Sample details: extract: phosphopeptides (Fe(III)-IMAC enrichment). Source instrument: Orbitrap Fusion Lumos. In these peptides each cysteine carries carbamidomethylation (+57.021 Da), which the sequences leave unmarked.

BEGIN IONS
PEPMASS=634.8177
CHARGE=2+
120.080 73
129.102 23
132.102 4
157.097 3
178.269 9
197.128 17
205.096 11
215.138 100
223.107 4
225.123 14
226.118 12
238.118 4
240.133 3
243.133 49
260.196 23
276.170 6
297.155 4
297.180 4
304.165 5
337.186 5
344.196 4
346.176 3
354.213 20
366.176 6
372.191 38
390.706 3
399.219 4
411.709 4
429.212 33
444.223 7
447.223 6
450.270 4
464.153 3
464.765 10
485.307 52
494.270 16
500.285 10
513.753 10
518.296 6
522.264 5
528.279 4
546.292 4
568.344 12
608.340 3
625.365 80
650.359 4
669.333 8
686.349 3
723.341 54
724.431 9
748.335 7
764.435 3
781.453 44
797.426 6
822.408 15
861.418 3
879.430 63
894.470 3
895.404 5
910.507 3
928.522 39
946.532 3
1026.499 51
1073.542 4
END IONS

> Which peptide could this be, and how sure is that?
1) ELFGVGT[+79.9663]PQKL: 99%

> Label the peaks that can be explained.
132.10: y1 | 260.20: y2 | 485.31: y4 | 723.34: y6 | 822.41: y7 | 411.71: y7++ | 879.43: y8 | 1026.50: y9 | 513.75: y9++ | 243.13: b2 | 447.22: b4 | 546.29: b5 | 568.34: y5-H3PO4 | 625.37: y6-H3PO4 | 724.43: y7-H3PO4 | 781.45: y8-H3PO4 | 861.42: y8-H2O | 928.52: y9-H3PO4 | 464.77: y9-H3PO4++ | 225.12: b2-H2O | 372.19: b3-H2O | 429.21: b4-H2O | 528.28: b5-H2O | 686.35: b7-H3PO4 | 215.14: a2 | 518.30: a5 | 129.10: internal GV-CO | 157.10: internal GV | 205.10: internal FG | 226.12: internal PQ | 304.17: internal FGV | 354.21: internal PQK | 464.15: internal GT[+79.9663]PQ | 120.08: imm F

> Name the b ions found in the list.
b2, b4 and b5.

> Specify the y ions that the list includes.
y1, y2, y4, y6, y7, y8 and y9.